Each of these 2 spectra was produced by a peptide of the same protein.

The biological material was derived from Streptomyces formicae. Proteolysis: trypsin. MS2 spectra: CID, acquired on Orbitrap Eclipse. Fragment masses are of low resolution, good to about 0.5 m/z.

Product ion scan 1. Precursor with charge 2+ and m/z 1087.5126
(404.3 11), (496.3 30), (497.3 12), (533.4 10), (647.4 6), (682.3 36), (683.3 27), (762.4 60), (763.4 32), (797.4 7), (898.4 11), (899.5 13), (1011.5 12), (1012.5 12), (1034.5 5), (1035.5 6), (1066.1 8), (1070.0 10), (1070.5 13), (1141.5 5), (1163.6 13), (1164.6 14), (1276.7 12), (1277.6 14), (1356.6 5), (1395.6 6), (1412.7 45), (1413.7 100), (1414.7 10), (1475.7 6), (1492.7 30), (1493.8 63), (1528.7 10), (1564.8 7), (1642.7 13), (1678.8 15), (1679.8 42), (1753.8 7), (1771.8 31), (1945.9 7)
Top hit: (tmtpro)-VENDGSQEITDADYTGR (confidence 99%)
Ions assigned:
m/z 404.3: b1
m/z 496.3: y4
m/z 497.3: y4 iso1
m/z 533.4: b2
m/z 647.4: b3
m/z 682.3: y6
m/z 762.4: b4
m/z 763.4: b4 iso1
m/z 797.4: y7
m/z 898.4: y8
m/z 1011.5: y9
m/z 1034.5: b7
m/z 1163.6: b8
m/z 1276.7: b9
m/z 1395.6: y13-NH3
m/z 1412.7: y13
m/z 1475.7: b11-NH3
m/z 1492.7: b11
m/z 1678.8: b13
m/z 1753.8: y16-NH3

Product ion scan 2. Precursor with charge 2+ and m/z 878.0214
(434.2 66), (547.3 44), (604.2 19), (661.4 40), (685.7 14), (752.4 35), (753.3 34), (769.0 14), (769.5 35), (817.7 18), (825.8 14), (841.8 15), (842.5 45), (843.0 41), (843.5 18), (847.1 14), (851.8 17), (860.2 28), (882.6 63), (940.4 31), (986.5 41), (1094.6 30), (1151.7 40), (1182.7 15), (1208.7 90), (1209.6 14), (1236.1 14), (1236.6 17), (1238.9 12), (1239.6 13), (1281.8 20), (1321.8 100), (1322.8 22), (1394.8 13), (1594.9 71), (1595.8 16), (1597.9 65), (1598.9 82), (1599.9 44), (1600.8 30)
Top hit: (tmtpro)-ELGGPDLPVVLVSR (confidence 99%)
Ions assigned:
m/z 434.2: b1
m/z 547.3: b2
m/z 604.2: b3
m/z 661.4: b4
m/z 769.5: y7
m/z 882.6: y8
m/z 986.5: b7
m/z 1094.6: y10
m/z 1151.7: y11
m/z 1182.7: b9
m/z 1208.7: y12
m/z 1209.6: y12 iso1
m/z 1281.8: b10
m/z 1321.8: y13
m/z 1322.8: y13 iso1
m/z 1394.8: b11

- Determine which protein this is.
  Phosphate ABC transporter, periplasmic phosphate-binding protein PstS (KY5_4269c, A0A291QCR3).

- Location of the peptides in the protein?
  VENDGSQEITDADYTGR (80-96), ELGGPDLPVVLVSR (353-366).

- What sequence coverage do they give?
  31 of 518 residues covered (6%).